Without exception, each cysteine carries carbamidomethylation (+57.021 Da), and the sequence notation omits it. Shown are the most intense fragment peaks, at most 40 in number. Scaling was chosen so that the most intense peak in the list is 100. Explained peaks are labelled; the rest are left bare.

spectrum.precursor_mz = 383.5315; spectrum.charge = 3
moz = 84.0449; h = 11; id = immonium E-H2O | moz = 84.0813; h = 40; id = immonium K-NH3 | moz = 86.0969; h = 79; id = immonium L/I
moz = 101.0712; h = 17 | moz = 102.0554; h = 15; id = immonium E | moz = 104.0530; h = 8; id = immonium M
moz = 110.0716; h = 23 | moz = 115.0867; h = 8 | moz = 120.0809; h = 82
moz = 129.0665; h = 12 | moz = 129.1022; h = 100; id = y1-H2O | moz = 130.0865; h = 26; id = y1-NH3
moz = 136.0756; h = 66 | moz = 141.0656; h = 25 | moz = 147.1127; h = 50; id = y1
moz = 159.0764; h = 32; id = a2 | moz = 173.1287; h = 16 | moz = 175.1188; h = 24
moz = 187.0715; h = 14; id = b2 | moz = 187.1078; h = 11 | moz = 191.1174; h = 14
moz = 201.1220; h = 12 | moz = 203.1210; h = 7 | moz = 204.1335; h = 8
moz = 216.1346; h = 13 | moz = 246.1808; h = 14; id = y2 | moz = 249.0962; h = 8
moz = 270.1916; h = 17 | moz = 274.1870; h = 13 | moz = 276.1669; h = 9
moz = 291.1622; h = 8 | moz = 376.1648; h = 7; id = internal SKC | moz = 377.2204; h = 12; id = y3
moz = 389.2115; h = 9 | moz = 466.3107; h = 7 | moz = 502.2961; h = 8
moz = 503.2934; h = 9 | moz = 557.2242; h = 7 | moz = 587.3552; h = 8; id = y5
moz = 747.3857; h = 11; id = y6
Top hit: GESKCPLMVK (confidence 99%)
Molecular formula: C48H85N13O15S2
Calculated mass: 1147.5730 Da
Precursor error: -0.2 ppm
Intensity explained: 49%
Bonds covered: 6 of 9
Protein: Transthyretin (TTR, P02766)
Organism: Homo sapiens
Measured neutral mass: 1147.573 Da
Termini: one end was not made by the enzyme
Stretches of unproven order: G1-E2, S3-K4, P6-L7

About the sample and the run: The peptides result from digestion with trypsin.